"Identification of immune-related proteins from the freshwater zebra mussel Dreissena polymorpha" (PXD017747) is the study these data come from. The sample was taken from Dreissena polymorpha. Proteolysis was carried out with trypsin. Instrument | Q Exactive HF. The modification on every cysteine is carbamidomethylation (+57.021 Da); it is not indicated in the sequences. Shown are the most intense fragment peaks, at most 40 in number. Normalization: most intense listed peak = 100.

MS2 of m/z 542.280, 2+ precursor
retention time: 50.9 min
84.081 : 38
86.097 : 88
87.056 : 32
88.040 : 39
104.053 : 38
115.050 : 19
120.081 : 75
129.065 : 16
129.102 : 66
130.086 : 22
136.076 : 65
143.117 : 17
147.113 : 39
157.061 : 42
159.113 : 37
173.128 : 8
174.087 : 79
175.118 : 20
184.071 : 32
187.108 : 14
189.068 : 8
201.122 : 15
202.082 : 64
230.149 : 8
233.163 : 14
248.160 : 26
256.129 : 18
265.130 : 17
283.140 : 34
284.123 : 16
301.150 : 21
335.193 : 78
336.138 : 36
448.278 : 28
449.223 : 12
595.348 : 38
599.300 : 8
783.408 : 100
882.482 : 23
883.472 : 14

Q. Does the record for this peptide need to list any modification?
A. No, nothing to report.

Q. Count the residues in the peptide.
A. 10 amino acid residues.

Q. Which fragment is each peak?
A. 147.113 (y1 +K), 248.160 (y2 +T), 335.193 (y3 +S), 448.278 (y4 +I), 595.348 (y5 +F), 783.408 (y7 +GM), 882.482 (y8 +V), 202.082 (b2 +NS), 301.150 (b3 +V), 129.102 (y1-H2O), 130.086 (y1-NH3), 230.149 (y2-H2O), 184.071 (b2-H2O), 283.140 (b3-H2O), 284.123 (b3-NH3), 87.056 (a1), 174.087 (a2), 159.113 (internal-SV-CO), 173.128 (internal-IS-CO), 187.108 (internal-SV), 189.068 (internal-GM), 201.122 (internal-IS), 336.138 (internal-GMF), 449.223 (internal-GMFI), 84.081 (immonium K-NH3), 86.097 (immonium L/I), 104.053 (immonium M), 120.081 (immonium F)

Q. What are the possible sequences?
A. NSVGMFISTK - 0.99

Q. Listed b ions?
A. b2 and b3.